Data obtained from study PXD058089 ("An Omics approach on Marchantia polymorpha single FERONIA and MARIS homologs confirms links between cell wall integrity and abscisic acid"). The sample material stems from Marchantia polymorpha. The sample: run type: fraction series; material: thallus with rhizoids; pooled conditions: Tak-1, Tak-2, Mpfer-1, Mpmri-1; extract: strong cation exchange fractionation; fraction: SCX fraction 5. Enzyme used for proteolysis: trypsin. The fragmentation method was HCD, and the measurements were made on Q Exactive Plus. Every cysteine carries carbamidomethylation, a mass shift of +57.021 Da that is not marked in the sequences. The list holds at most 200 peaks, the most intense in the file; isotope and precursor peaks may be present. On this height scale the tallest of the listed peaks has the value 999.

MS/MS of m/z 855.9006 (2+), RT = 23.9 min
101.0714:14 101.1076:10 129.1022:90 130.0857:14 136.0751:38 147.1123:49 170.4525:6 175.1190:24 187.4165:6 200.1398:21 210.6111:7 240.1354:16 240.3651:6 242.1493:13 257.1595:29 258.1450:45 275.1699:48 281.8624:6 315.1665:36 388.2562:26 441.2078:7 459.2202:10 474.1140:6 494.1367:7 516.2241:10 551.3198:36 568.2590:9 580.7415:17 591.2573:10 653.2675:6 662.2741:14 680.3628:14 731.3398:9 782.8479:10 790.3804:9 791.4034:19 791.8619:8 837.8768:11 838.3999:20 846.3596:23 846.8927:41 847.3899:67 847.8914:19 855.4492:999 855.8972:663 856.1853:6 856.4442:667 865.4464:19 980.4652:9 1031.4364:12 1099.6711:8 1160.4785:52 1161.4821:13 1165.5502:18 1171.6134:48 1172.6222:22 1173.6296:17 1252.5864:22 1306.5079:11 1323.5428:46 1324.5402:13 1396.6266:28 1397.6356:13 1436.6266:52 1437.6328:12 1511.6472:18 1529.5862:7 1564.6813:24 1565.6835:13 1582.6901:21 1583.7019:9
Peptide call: KADGSSGQDNAEYLQK - almost certain, 99%
Elemental formula: C70H111N21O29 | Theoretical neutral mass: 1709.7857 Da | Precursor mass error: +0.6 ppm | Explained intensity: 48% | Cleavages seen: 12 of 15 | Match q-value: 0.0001 | Observed mass: 1709.787 Da
Peak identities: 101.0714 Imm-Q | 101.1076 a(1) | 129.1022 y(1)-H2O | 130.0857 y(1)-NH3 | 136.0751 Imm-Y | 147.1123 y(1) | 200.1398 b(2) | 242.1493 LQ internal | 257.1595 y(2)-H2O | 258.1450 y(2)-NH3 | 275.1699 y(2) | 315.1665 b(3) | 388.2562 y(3) | 441.2078 b(5)-H2O | 459.2202 b(5) | 516.2241 b(11)++ | 551.3198 y(4) | 580.7415 b(12)++ | 653.2675 b(13)-H2O++ | 662.2741 b(13)++ | 680.3628 y(5) | 731.3398 b(8) | 782.8479 b(15)++ | 791.8619 y(15)++ | 846.3596 b(9) | 846.8927 parent-H2O++ | 847.3899 parent-NH3++ | 847.8914 parent-NH3++ isotope | 855.8972 parent++ | 865.4464 y(7) | 980.4652 y(8) | 1031.4364 b(11) | 1160.4785 b(12) | 1161.4821 b(12) isotope | 1165.5502 y(10) | 1252.5864 y(11) | 1306.5079 b(13)-NH3 | 1323.5428 b(13) | 1324.5402 b(13) isotope | 1396.6266 y(13) | 1397.6356 y(13) isotope | 1436.6266 b(14) | 1437.6328 b(14) isotope | 1511.6472 y(14) | 1564.6813 b(15) | 1565.6835 b(15) isotope | 1582.6901 y(15) | 1583.7019 y(15) isotope